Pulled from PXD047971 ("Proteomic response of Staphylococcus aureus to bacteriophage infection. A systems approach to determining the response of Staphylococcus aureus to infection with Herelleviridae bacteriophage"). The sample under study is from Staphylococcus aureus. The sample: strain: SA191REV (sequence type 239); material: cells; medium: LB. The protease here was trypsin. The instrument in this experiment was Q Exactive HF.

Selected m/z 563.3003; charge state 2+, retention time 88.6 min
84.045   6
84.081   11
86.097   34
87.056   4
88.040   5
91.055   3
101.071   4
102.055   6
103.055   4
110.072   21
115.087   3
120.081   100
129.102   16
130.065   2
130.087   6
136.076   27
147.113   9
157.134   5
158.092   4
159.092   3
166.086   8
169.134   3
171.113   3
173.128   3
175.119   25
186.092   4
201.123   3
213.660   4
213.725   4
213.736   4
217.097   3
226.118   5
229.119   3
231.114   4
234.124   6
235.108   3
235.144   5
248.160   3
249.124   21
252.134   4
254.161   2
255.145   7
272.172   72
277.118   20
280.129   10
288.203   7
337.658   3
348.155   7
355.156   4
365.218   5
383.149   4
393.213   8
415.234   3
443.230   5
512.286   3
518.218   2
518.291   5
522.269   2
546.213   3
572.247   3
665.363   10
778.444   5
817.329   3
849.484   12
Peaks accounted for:
- 120.08: Imm-F
- 86.10: Imm-L/I
- 175.12: y1
- 249.12: a2
- 277.12: b2
- 849.48: y7
- 665.36: y5
- 288.20: y2
- 348.16: b3
- 102.06: Imm-E
- 84.05: Imm-E-H2O
- 778.44: y6
- 518.29: y4
- 443.23: b4-H2O
- 158.09: y1-NH3
Proposed sequence: FEAIFTELR
Est. probability: 0.99
Precursor mass error: -0.5 ppm